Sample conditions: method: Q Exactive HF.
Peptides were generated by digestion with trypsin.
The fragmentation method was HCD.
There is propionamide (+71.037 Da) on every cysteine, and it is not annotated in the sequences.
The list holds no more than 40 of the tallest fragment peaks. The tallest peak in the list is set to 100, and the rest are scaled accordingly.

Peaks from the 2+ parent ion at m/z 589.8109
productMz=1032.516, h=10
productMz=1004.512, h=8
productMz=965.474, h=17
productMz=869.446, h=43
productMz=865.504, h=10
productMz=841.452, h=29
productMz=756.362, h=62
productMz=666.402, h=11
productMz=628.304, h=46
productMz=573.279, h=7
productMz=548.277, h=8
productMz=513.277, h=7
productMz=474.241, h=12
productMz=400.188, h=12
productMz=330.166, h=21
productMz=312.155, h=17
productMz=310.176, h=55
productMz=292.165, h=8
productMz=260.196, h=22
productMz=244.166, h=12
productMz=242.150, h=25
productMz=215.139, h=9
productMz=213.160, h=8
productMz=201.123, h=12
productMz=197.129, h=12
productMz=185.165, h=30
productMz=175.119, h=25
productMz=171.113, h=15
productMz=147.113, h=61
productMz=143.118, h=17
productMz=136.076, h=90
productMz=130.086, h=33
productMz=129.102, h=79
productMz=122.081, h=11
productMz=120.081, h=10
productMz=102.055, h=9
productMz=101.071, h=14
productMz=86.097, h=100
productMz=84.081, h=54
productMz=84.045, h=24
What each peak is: 147.113 (y1), 310.176 (y2), 513.277 (b4), 628.304 (b5), 756.362 (b6), 869.446 (b7), 1032.516 (b8), 129.102 (y1-H2O), 130.086 (y1-NH3), 292.165 (y2-H2O), 1004.512 (y8-H2O), 841.452 (a7), 242.150 (QI internal), 84.045 (imm Q-NH3), 84.081 (imm K-NH3), 86.097 (imm L/I), 101.071 (imm Q), 136.076 (imm Y)
Proposed peptides:
#1 RQDLDQIYK (confidence 0.99)
Modified residues: none; Formula: C51H83N15O17; Theoretical neutral mass: 1177.6091 Da; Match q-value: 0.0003; Protein match: Uncharacterized protein (PANT1444_LOCUS139, A0A7S0DY29); Residues: 136-144; Residues whose order the peaks leave open: R1-L4